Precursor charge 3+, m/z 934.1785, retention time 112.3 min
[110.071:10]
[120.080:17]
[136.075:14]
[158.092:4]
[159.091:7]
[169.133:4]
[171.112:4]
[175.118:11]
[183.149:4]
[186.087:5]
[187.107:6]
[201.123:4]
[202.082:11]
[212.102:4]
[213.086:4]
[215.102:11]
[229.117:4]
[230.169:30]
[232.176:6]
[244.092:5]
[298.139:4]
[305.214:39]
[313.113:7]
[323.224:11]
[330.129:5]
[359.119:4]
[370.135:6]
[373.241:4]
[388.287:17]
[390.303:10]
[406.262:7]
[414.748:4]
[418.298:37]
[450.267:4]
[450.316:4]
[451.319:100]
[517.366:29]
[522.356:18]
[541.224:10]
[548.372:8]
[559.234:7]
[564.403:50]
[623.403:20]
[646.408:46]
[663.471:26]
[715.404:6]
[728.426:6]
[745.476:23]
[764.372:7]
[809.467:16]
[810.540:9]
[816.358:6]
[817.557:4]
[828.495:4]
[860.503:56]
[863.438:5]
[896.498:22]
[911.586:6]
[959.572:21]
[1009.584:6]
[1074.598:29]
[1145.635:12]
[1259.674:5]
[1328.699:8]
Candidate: [TMTpro]-IVEVDVDANSLNSNDTFVLK[TMTpro]
Certainty: 0.99
PTMs: a TMTpro tag on the N-terminus and a TMTpro tag on K20
Calculated monoisotopic mass: 2799.5151 Da
Mass error: -0.5 ppm
Share of listed intensity explained: 65%
Cleavages seen: 14 of 19
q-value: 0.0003
Protein's organism: Mus musculus
Explained peaks:
mz,ion
451.32,y1
860.50,b5
564.40,y2
646.41,b3
305.21,whole tag
418.30,b1
517.37,b2
1074.60,b7
663.47,y3
745.48,b4
959.57,b6
120.08,Imm-F
1145.64,b8
202.08,NS internal
215.10,VD internal
390.30,a1
810.54,y4
1328.70,b10-H2O
911.59,y5
1009.58,y6-NH3
187.11,VD-CO internal
1259.67,b9
186.09,AN internal
330.13,DVD internal
158.09,AN-CO internal
201.12,SL internal
229.12,VE internal

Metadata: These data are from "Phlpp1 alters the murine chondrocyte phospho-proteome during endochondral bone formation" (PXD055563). Biological source: Mus musculus. Recorded for this sample: material: chondrocytes; extract: total protein (unenriched); fraction: 02. Digestion protease: trypsin. MS used: Orbitrap Fusion Lumos.